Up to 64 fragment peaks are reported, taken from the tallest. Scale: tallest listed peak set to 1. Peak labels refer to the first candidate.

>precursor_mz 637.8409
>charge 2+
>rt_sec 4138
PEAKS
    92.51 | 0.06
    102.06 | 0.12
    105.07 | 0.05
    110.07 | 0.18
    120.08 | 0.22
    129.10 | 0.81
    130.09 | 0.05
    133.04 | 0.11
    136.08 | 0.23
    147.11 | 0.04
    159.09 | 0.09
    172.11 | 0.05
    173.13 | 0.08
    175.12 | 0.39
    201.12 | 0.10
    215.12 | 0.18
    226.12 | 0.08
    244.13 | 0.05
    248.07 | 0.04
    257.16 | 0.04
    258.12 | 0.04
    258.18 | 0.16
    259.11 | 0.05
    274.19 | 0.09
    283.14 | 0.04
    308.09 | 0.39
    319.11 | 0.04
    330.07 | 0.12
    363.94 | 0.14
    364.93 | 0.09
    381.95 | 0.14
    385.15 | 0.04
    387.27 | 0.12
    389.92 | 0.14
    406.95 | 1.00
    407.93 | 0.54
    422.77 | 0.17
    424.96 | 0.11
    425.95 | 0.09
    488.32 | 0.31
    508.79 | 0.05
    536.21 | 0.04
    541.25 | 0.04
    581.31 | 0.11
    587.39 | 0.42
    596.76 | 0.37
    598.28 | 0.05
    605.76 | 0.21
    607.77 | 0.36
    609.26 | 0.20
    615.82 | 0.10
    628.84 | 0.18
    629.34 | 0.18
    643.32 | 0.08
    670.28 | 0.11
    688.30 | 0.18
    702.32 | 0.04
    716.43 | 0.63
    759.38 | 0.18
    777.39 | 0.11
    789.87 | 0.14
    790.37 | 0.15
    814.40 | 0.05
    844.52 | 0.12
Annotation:
* 102.06 = Imm-E
* 120.08 = Imm-F
* 175.12 = y1
* 257.16 = y2-NH3
* 259.11 = b2
* 274.19 = y2
* 387.27 = y3
* 422.77 = y7++
* 488.32 = y4
* 508.79 = y9++
* 587.39 = y5
* 628.84 = parent-H2O++
* 629.34 = parent-H2O++ 13C
* 670.28 = b6-H2O
* 688.30 = b6
* 716.43 = y6
* 844.52 = y7
What it could be:
  [Gln->pyro-Glu]-QFGDKEVTIVR, 99%
PTMs: cyclisation to pyroglutamate on the N-terminus
Molecular formula: C57H91N15O18
Calculated monoisotopic mass: 1273.6667 Da
Precursor error: +0.5 ppm
Intensity explained: 31%
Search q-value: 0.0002
Measured neutral mass: 1273.667 Da

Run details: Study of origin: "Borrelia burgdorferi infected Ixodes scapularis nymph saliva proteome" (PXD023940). The sample: organism: Ixodes scapularis; material: saliva. The enzyme used for digestion was trypsin. Which instrument? Q Exactive.